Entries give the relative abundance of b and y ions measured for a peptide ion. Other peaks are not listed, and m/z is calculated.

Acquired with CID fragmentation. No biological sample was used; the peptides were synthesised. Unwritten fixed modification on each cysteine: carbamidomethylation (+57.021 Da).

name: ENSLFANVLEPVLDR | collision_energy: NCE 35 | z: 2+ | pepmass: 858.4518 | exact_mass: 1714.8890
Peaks
m=244.093;h=1 = b2
m=290.146;h=2 = y2
m=331.125;h=1 = b3
m=403.230;h=5 = y3
m=444.209;h=2 = b4
m=502.298;h=1 = y4
m=527.798;h=1 = y9^2
m=563.317;h=1 = y10^2
m=591.277;h=3 = b5
m=599.351;h=100 = y5
m=636.851;h=1 = y11^2
m=662.314;h=4 = b6
m=728.394;h=53 = y6
m=736.909;h=2 = y13^2
m=776.357;h=2 = b7
m=841.478;h=60 = y7
m=875.426;h=8 = b8
m=940.546;h=15 = y8
m=988.510;h=13 = b9
m=1054.589;h=22 = y9
m=1117.552;h=31 = b10
m=1125.626;h=25 = y10
m=1214.605;h=1 = b11
m=1272.695;h=17 = y11
m=1313.674;h=3 = b12
m=1385.779;h=2 = y12
m=1426.758;h=3 = b13
m=1472.811;h=1 = y13
m=1541.785;h=2 = b14

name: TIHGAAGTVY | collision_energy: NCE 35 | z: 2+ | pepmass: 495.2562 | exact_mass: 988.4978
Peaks
m=182.081;h=60 = y1
m=215.139;h=3 = b2
m=276.150;h=1 = b6^2
m=281.150;h=28 = y2
m=352.198;h=2 = b3
m=355.185;h=3 = b8^2
m=382.197;h=19 = y3
m=388.190;h=1 = y8^2
m=404.719;h=68 = b9^2
m=409.219;h=1 = b4
m=439.219;h=5 = y4
m=444.732;h=2 = y9^2
m=480.257;h=9 = b5
m=510.256;h=4 = y5
m=551.294;h=9 = b6
m=581.293;h=1 = y6
m=608.315;h=6 = b7
m=638.314;h=1 = y7
m=709.363;h=47 = b8
m=775.373;h=3 = y8
m=808.431;h=100 = b9
m=888.457;h=1 = y9

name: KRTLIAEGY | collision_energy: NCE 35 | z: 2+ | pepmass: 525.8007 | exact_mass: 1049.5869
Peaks
m=182.081;h=30 = y1
m=239.103;h=42 = y2
m=250.171;h=1 = b4^2
m=285.203;h=7 = b2
m=306.713;h=2 = b5^2
m=342.232;h=6 = b6^2
m=368.145;h=10 = y3
m=386.251;h=2 = b3
m=406.753;h=81 = b7^2
m=435.264;h=69 = b8^2
m=439.182;h=22 = y4
m=499.335;h=17 = b4
m=552.266;h=6 = y5
m=612.419;h=100 = b5
m=665.350;h=2 = y6
m=683.456;h=83 = b6
m=766.398;h=3 = y7
m=812.499;h=75 = b7
m=869.520;h=20 = b8
m=922.499;h=10 = y8

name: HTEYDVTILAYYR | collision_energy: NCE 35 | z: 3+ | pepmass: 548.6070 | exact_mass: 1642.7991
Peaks
m=175.119;h=1 = y1
m=239.114;h=1 = b2
m=251.126;h=1 = y3^2
m=266.114;h=1 = b4^2
m=286.645;h=1 = y4^2
m=338.182;h=8 = y2
m=343.187;h=8 = y5^2
m=368.156;h=1 = b3
m=373.161;h=1 = b6^2
m=399.729;h=4 = y6^2
m=423.685;h=7 = b7^2
m=450.253;h=6 = y7^2
m=480.227;h=30 = b8^2
m=499.787;h=1 = y8^2
m=501.246;h=37 = y3
m=531.220;h=6 = b4
m=536.769;h=94 = b9^2
m=557.301;h=1 = y9^2
m=572.283;h=100 = y4
m=572.288;h=100 = b10^2
m=646.247;h=2 = b5
m=653.819;h=12 = b11^2
m=685.367;h=38 = y5
m=703.354;h=1 = y11^2
m=735.351;h=3 = b12^2
m=745.315;h=5 = b6
m=753.877;h=1 = y12^2
m=798.451;h=3 = y6
m=846.363;h=9 = b7
m=899.499;h=2 = y7
m=959.447;h=14 = b8
m=998.567;h=1 = y8
m=1072.531;h=1 = b9
m=1143.568;h=1 = b10
m=1306.631;h=1 = b11

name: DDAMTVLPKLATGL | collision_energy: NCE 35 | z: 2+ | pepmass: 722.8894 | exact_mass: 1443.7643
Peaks
m=231.061;h=2 = b2
m=290.171;h=4 = y3
m=302.098;h=6 = b3
m=350.224;h=1 = y7^2
m=361.208;h=1 = y4
m=433.139;h=5 = b4
m=456.300;h=2 = y9^2
m=474.292;h=2 = y5
m=486.247;h=2 = b9^2
m=506.824;h=2 = y10^2
m=534.186;h=10 = b5
m=542.789;h=7 = b10^2
m=572.344;h=3 = y11^2
m=578.308;h=7 = b11^2
m=602.387;h=5 = y6
m=607.862;h=3 = y12^2
m=628.831;h=13 = b12^2
m=633.255;h=27 = b6
m=657.342;h=44 = b13^2
m=665.376;h=18 = y13^2
m=699.440;h=100 = y7
m=746.339;h=35 = b7
m=812.524;h=69 = y8
m=843.392;h=2 = b8
m=911.592;h=22 = y9
m=971.487;h=3 = b9
m=1012.640;h=18 = y10
m=1084.571;h=5 = b10
m=1143.681;h=2 = y11
m=1155.608;h=11 = b11
m=1214.718;h=1 = y12
m=1256.656;h=5 = b12
m=1313.677;h=1 = b13

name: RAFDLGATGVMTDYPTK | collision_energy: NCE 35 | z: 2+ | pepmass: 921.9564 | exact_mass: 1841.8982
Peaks
m=345.213;h=21 = y3
m=375.214;h=1 = b3
m=445.230;h=2 = b9^2
m=477.734;h=2 = y8^2
m=490.241;h=42 = b4
m=494.764;h=1 = b10^2
m=506.244;h=1 = y9^2
m=508.277;h=46 = y4
m=556.768;h=1 = y10^2
m=560.284;h=2 = b11^2
m=592.287;h=1 = y11^2
m=603.325;h=3 = b5
m=610.808;h=2 = b12^2
m=623.304;h=6 = y5
m=660.346;h=3 = b6
m=668.322;h=3 = b13^2
m=677.340;h=2 = y13^2
m=724.351;h=5 = y6
m=731.383;h=11 = b7
m=798.380;h=1 = b15^2
m=808.387;h=19 = y15^2
m=832.431;h=8 = b8
m=848.904;h=6 = b16^2
m=855.392;h=10 = y7
m=889.453;h=31 = b9
m=954.460;h=2 = y8
m=988.521;h=14 = b10
m=1011.482;h=5 = y9
m=1112.529;h=6 = y10
m=1119.562;h=9 = b11
m=1183.566;h=2 = y11
m=1220.609;h=5 = b12
m=1240.588;h=5 = y12
m=1335.636;h=100 = b13
m=1353.672;h=30 = y13
m=1468.699;h=2 = y14
m=1498.699;h=40 = b14
m=1615.767;h=1 = y15
m=1686.804;h=1 = y16
m=1696.800;h=5 = b16

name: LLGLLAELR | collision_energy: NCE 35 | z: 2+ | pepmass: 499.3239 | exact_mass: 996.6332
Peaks
m=175.119;h=2 = y1
m=227.175;h=22 = b2
m=244.645;h=1 = y4^2
m=284.197;h=14 = b3
m=288.203;h=8 = y2
m=301.187;h=1 = y5^2
m=357.729;h=1 = y6^2
m=386.240;h=1 = y7^2
m=397.281;h=27 = b4
m=417.246;h=13 = y3
m=442.782;h=4 = y8^2
m=488.283;h=49 = y4
m=510.365;h=16 = b5
m=581.402;h=8 = b6
m=601.367;h=58 = y5
m=710.445;h=5 = b7
m=714.451;h=5 = y6
m=771.472;h=100 = y7
m=823.529;h=3 = b8
m=884.556;h=3 = y8

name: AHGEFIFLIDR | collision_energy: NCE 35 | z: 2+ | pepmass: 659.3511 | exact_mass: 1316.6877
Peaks
m=209.103;h=19 = b2
m=266.125;h=4 = b3
m=290.146;h=2 = y2
m=332.195;h=1 = y5^2
m=395.167;h=11 = b4
m=403.230;h=5 = y3
m=514.782;h=1 = b9^2
m=516.314;h=10 = y4
m=542.236;h=9 = b5
m=623.833;h=30 = y10^2
m=655.320;h=1 = b6
m=663.382;h=1 = y5
m=776.466;h=14 = y6
m=802.388;h=8 = b7
m=915.472;h=7 = b8
m=923.535;h=21 = y7
m=1028.556;h=6 = b9
m=1052.578;h=8 = y8
m=1109.599;h=100 = y9
m=1143.583;h=7 = b10
m=1246.658;h=1 = y10

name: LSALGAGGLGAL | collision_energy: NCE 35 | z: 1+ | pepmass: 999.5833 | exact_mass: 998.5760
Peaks
m=373.245;h=1 = y4
m=385.245;h=1 = b4
m=430.266;h=2 = y5
m=442.266;h=1 = b5
m=487.287;h=6 = y6
m=513.303;h=5 = b6
m=558.325;h=6 = y7
m=570.325;h=10 = b7
m=615.346;h=18 = y8
m=627.346;h=10 = b8
m=728.430;h=12 = y9
m=740.430;h=34 = b9
m=797.452;h=32 = b10
m=799.467;h=12 = y10
m=868.489;h=100 = b11
m=886.499;h=21 = y11

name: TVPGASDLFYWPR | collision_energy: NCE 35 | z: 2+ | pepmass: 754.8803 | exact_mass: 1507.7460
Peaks
m=272.172;h=1 = y2
m=298.176;h=1 = b3
m=355.198;h=1 = b4
m=426.235;h=1 = b5
m=441.237;h=1 = y6^2
m=458.251;h=2 = y3
m=513.267;h=1 = b6
m=542.267;h=1 = y8^2
m=577.785;h=1 = y9^2
m=606.296;h=1 = y10^2
m=621.314;h=1 = y4
m=628.294;h=1 = b7
m=654.822;h=100 = y11^2
m=704.356;h=1 = y12^2
m=741.378;h=1 = b8
m=768.383;h=1 = y5
m=881.467;h=1 = y6
m=888.446;h=1 = b9
m=996.494;h=1 = y7
m=1051.510;h=2 = b10
m=1083.526;h=1 = y8
m=1154.563;h=1 = y9
m=1211.584;h=1 = y10
m=1237.589;h=1 = b11
m=1308.637;h=3 = y11
m=1334.642;h=1 = b12
m=1407.706;h=1 = y12

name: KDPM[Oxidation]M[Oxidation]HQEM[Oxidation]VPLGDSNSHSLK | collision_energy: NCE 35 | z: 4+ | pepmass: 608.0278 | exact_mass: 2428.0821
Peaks
m=171.095;h=1 = b3^2
m=174.118;h=1 = y3^2
m=191.111;h=1 = y5^3
m=229.126;h=1 = y6^3
m=244.129;h=5 = b2
m=258.109;h=4 = b6^3
m=258.136;h=4 = y7^3
m=260.197;h=5 = y2
m=286.164;h=3 = y5^2
m=296.479;h=1 = y8^3
m=318.130;h=1 = b5^2
m=341.182;h=3 = b3
m=343.185;h=8 = y6^2
m=347.229;h=9 = y3
m=353.181;h=3 = y10^3
m=385.532;h=5 = y11^3
m=386.659;h=31 = b6^2
m=386.701;h=31 = y7^2
m=392.821;h=7 = b9^3
m=418.554;h=7 = y12^3
m=444.215;h=16 = y8^2
m=450.689;h=17 = b7^2
m=458.195;h=5 = b11^3
m=472.725;h=10 = y9^2
m=484.288;h=14 = y4
m=495.889;h=4 = b12^3
m=510.580;h=6 = y14^3
m=515.210;h=20 = b8^2
m=529.267;h=10 = y10^2
m=553.239;h=30 = b14^3
m=553.267;h=30 = y15^3
m=571.320;h=54 = y5
m=577.794;h=64 = y11^2
m=582.250;h=22 = b15^3
m=588.728;h=24 = b9^2
m=598.953;h=93 = y16^3
m=620.264;h=6 = b16^3
m=627.328;h=11 = y12^2
m=635.253;h=4 = b5
m=638.262;h=100 = b10^2
m=647.965;h=4 = y17^3
m=649.274;h=8 = b17^3
m=685.363;h=21 = y6
m=686.788;h=14 = b11^2
m=694.961;h=10 = b18^3
m=700.846;h=15 = y13^2
m=723.971;h=17 = b19^3
m=729.327;h=71 = y19^3
m=743.330;h=17 = b12^2
m=761.666;h=21 = b20^3
m=765.367;h=20 = y14^2
m=767.670;h=60 = y20^3
m=771.841;h=15 = b13^2
m=772.312;h=30 = b6
m=772.395;h=30 = y7
m=829.355;h=44 = b14^2
m=829.396;h=44 = y15^2
m=872.871;h=3 = b15^2
m=887.422;h=9 = y8
m=897.926;h=4 = y16^2
m=900.370;h=2 = b7
m=929.892;h=4 = b16^2
m=944.443;h=32 = y9
m=971.443;h=2 = y17^2
m=973.408;h=4 = b17^2
m=1029.413;h=1 = b8
m=1041.938;h=2 = b18^2
m=1057.527;h=6 = y10
m=1085.453;h=1 = b19^2
m=1093.487;h=1 = y19^2
m=1151.001;h=1 = y20^2
m=1154.580;h=12 = y11
m=1176.448;h=1 = b9
m=1275.517;h=3 = b10